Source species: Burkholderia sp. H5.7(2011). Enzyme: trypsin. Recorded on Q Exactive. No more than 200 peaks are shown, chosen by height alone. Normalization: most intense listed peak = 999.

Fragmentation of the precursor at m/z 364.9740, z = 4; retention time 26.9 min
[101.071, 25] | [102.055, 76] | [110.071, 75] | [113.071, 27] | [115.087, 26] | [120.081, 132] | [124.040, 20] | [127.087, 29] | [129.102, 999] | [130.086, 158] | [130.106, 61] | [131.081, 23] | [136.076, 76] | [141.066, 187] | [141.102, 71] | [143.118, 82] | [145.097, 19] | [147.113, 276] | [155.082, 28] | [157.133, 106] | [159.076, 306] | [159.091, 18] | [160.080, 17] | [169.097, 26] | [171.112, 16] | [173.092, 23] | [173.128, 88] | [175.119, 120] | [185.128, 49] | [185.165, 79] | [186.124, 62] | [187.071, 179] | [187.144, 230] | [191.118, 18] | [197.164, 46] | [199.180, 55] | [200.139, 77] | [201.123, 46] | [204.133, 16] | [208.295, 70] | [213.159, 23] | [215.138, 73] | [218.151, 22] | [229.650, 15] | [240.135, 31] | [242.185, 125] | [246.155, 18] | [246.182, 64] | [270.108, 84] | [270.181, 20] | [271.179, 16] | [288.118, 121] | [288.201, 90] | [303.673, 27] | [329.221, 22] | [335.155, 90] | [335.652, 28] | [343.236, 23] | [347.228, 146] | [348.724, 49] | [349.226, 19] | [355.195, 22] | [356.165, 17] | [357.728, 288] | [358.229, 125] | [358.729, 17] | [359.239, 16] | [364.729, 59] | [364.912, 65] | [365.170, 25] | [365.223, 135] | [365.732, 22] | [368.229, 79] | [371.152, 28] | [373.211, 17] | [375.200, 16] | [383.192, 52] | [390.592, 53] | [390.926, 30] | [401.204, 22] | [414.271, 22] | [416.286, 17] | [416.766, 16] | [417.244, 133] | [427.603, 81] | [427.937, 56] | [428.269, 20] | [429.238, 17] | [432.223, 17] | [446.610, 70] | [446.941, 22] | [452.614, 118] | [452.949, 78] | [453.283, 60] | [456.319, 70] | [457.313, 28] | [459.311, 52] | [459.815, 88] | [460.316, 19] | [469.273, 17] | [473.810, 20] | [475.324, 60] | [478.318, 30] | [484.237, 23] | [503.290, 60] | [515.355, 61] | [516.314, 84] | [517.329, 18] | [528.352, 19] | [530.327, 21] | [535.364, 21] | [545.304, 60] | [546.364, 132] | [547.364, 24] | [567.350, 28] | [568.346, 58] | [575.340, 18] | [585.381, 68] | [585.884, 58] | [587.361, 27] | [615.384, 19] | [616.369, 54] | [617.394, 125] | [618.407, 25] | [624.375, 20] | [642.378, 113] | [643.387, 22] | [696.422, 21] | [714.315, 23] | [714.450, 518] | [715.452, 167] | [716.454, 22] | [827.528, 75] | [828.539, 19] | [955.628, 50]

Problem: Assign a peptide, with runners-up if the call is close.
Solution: TGETIKIPAAKTVK (99%)

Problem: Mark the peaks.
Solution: 102.06 imm. E | 129.10 y1-H2O | 130.09 y1-NH3 | 130.11 y1-H2O 13C | 131.08 a2 | 141.07 b2-H2O | 147.11 y1 | 159.08 b2 | 160.08 b2 13C | 229.65 y4-NH3^2 | 240.14 int. PAA | 246.18 y2 | 270.11 b3-H2O | 288.12 b3 | 329.22 y3-H2O | 343.24 int. TIK | 347.23 y3 | 348.72 y7-H2O^2 | 349.23 y7-H2O^2 13C | 357.73 y7^2 | 358.23 y7^2 13C | 358.73 y7^2 13C2 | 368.23 int. PAAK | 371.15 b4-H2O | 390.59 y11^3 | 390.93 y11^3 13C | 401.20 int. GETI | 414.27 y8^2 | 452.61 y13^3 | 452.95 y13^3 13C | 453.28 y13^3 13C2 | 456.32 int. TIKI | 457.31 y4-H2O | 469.27 int. PAAKT | 475.32 y4 | 478.32 y9^2 | 484.24 b5-H2O | 528.35 y5-H2O | 546.36 y5 | 547.36 y5 13C | 568.35 int. PAAKTV | 585.38 y11^2 | 585.88 y11^2 13C | 617.39 y6 | 714.45 y7 | 715.45 y7 13C | 716.45 y7 13C2 | 827.53 y8 | 828.54 y8 13C | 955.63 y9

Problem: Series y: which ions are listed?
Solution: y1, y2, y3, y4, y5, y6, y7, y8, y9, y11 and y13.

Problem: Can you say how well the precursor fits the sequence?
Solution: theoretical_mz=364.9738; error=+0.6 ppm.